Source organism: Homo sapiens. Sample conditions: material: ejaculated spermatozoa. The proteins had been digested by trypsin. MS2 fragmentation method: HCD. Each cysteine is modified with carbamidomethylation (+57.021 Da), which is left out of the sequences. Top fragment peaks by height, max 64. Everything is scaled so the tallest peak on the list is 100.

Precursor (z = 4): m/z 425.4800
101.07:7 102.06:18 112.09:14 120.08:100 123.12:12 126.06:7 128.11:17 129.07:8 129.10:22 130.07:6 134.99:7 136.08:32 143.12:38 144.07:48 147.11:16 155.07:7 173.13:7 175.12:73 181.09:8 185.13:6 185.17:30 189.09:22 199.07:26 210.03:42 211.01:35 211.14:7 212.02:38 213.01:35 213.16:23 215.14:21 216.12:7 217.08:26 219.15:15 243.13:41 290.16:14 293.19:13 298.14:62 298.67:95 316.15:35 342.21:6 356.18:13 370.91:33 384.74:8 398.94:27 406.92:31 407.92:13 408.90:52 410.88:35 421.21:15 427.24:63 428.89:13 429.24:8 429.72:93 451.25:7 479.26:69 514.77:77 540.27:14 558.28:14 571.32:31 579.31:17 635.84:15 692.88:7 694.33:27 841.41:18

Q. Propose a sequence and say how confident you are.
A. DTVLELAVFDQHRR (secure, 99%)

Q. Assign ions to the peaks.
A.
* 101.07 = imm Q
* 102.06 = imm E
* 112.09 = imm R-NH3
* 120.08 = imm F
* 175.12 = y1+
* 185.13 = internal-LA
* 185.17 = internal-VL-CO
* 189.09 = a2+
* 199.07 = b2-H2O+
* 213.16 = internal-VL
* 215.14 = internal-LE-CO
* 217.08 = b2+
* 243.13 = internal-LE
* 290.16 = y4-NH3++
* 298.14 = b3-H2O+
* 298.67 = y4++
* 316.15 = b3+
* 342.21 = internal-VLE
* 356.18 = y5++
* 421.21 = y6-NH3++
* 429.24 = b4+
* 429.72 = y6++
* 451.25 = y3-NH3+
* 479.26 = y7++
* 514.77 = y8++
* 540.27 = b5-H2O+
* 558.28 = b5+
* 571.32 = y9++
* 579.31 = y4-NH3+
* 635.84 = y10++
* 694.33 = y5-NH3+
* 841.41 = y6-NH3+

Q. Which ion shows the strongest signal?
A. Assignment for m/z 120.08: imm F, i.e. the immonium ion of phenylalanine.

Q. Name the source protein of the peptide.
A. Nuclear pore membrane glycoprotein 210-like (NUP210L, Q5VU65), residues 795 to 808.

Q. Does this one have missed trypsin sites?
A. Total missed: 1 (after R13).

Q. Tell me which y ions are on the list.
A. y1, y4, y5, y6, y7, y8, y9 and y10.